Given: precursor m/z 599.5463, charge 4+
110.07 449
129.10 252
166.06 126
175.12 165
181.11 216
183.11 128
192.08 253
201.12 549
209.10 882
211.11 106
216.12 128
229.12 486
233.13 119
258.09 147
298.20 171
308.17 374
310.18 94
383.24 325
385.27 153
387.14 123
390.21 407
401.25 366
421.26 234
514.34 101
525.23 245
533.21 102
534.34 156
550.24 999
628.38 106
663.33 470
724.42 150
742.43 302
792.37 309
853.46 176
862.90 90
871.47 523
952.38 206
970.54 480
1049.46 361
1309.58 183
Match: none found
Measured neutral mass: 2394.156 Da

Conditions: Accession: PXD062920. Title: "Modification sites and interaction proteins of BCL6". This one is from Homo sapiens. Proteins were cut into peptides with trypsin. Instrument and fragmentation method: Orbitrap Fusion Lumos, HCD.